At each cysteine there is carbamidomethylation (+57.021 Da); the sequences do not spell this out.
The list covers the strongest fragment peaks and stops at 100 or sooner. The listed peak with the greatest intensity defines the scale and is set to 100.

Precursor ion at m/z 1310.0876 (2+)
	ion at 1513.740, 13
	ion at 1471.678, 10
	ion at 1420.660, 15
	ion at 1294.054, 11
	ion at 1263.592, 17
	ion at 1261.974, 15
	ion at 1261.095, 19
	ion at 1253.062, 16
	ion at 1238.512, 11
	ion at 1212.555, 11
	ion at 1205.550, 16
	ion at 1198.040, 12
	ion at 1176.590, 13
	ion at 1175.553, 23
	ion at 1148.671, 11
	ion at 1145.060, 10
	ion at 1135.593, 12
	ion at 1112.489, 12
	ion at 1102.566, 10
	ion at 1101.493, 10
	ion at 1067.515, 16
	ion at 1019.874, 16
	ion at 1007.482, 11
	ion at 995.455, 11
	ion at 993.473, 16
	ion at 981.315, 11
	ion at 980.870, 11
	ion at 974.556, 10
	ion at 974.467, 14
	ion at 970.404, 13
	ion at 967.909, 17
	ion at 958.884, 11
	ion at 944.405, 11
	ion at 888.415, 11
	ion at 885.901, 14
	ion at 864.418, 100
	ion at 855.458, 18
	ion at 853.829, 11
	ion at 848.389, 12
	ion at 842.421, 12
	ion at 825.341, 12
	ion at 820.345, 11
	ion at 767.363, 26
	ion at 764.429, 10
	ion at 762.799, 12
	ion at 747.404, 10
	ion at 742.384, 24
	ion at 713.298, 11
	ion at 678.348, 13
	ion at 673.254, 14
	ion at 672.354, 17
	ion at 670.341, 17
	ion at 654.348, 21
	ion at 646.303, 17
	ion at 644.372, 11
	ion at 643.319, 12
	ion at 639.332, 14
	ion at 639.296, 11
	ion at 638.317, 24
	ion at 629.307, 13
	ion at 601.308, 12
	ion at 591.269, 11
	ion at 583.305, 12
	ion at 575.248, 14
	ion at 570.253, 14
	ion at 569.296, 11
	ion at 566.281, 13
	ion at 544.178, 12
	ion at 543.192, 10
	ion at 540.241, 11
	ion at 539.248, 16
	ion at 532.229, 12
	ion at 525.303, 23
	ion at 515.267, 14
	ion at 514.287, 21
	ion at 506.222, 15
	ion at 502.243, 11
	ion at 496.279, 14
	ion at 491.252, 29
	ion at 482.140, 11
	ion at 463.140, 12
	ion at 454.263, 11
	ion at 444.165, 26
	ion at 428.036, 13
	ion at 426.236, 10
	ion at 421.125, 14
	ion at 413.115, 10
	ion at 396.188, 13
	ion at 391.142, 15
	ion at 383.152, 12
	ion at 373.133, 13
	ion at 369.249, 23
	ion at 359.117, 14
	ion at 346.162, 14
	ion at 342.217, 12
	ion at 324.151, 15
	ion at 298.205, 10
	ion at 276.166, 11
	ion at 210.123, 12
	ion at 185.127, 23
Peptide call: AILASESSIETEDLS[Phospho]EPEFQSTR [90%]
Mods: phosphorylation on S15
Monoisotopic mass: 2618.1637 Da
Error: -1.1 ppm
Protein's organism: Homo sapiens
Observed mass: 2618.161 Da
Order taken from the database: A1-I2, L3-A4, S5-S7, S8-T11, E12-S15, Q20-S21, T22-R23
Annotation: {"y7": 864.418, "y4": 491.252, "y6": 767.363, "y5": 638.317, "b4": 369.249, "b2": 185.127, "y10-H3PO4": 1175.553, "b7-H2O": 654.348, "precursor-H3PO4++": 1261.095, "b7": 672.354, "y8": 993.473, "internal SESS": 391.142, "y20-H3PO4++": 1112.489, "y2": 276.166, "b11": 1102.566}

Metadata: organism=Homo sapiens. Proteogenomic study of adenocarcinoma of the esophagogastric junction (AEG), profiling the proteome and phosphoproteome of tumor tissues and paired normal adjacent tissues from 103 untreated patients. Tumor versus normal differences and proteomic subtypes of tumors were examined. The protein sample was treated with trypsin for digestion. Acquisition instrument: autoflex.